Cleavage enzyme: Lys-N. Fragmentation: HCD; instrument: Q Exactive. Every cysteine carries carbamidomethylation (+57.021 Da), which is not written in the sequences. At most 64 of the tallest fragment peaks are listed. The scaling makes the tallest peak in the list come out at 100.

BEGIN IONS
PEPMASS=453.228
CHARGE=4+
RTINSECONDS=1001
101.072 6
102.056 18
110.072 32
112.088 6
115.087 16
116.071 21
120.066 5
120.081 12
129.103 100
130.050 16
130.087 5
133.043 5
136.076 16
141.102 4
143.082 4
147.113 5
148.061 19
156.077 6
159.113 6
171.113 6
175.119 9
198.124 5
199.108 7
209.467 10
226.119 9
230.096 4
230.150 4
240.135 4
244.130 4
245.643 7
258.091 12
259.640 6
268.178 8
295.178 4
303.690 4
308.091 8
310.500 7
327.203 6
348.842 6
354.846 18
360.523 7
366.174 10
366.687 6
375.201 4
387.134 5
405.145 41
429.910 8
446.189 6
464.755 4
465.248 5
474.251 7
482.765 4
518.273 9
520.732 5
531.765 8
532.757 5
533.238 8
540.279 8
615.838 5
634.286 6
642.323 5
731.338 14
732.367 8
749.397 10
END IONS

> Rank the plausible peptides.
KRYSVDKSDPTKPCE - 0.99

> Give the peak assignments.
imm E (102.056), imm R-NH3 (112.088), y1-H2O+ (130.050), imm C(cam) (133.043), imm Y (136.076), y1+ (148.061), b4-NH3++ (259.640), b2-NH3+ (268.178), y2+ (308.091), int PTK (327.203), b9+++ (360.523), y6++ (366.174), b6-NH3++ (366.687), b6++ (375.201), y3-H2O+ (387.134), y3+ (405.145), int DKSD (446.189), b8-NH3++ (474.251), b8++ (482.765), b4-NH3+ (518.273), b9-NH3++ (531.765), y4+ (533.238), b9++ (540.279), y5+ (634.286), y6+ (731.338), b6-NH3+ (732.367), b6+ (749.397)

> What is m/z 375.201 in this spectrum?
The ion b6++ accounts for m/z 375.201: the first 6 residues (KRYSVD), charge 2+.

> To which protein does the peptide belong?
VWFC domain-containing protein (BOX15_Mlig025292g2, A0A267DFU7), residues 156 to 170; the same sequence is also encoded elsewhere (other genes: 1).